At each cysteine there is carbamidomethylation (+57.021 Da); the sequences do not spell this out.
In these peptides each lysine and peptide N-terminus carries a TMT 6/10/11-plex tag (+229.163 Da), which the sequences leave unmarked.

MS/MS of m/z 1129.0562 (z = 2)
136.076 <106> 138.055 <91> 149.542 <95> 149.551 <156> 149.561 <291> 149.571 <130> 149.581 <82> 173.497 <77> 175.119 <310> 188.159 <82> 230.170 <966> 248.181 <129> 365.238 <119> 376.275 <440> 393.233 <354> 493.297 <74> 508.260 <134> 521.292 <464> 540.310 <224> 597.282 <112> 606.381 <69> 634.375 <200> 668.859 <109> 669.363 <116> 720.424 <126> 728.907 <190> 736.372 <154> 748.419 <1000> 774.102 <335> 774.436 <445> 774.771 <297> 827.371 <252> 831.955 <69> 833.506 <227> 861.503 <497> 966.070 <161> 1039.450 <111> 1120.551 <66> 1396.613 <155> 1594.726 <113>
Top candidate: YQLNLPPYPDTECVYR (confidence 0.99)
PTMs: only the fixed ones
Theoretical neutral mass: 2256.1088 Da
Precursor mass error: -4.8 ppm
Bond coverage: 9 of 15
Neutral mass: 2256.098 Da
Peak identities: 748.419 b4, 230.170 tag ion, 861.503 b5, 521.292 b2, 393.233 b1, 175.119 y1, 827.371 y6, 833.506 a5, 634.375 b3, 1396.613 y11, 720.424 a4, 365.238 a1, 597.282 y4, 1039.450 y8, 136.076 imm Y, 493.297 a2, 606.381 a3, 1120.551 parent-NH3++

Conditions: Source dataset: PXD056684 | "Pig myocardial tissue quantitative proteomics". The sample was sourced from Sus scrofa domesticus. Myocardial proteins were digested with trypsin on 30K filters and labelled with TMT10plex. Peptides were separated on a 50 cm C18 nano-column with a 300 min gradient and analysed on an Orbitrap Fusion by DDA with HCD fragmentation. Conditions of this sample: strain: Large White; material: myocardial tissue. Cleavage enzyme: trypsin. Spectra from Orbitrap Fusion, fragmentation method HCD.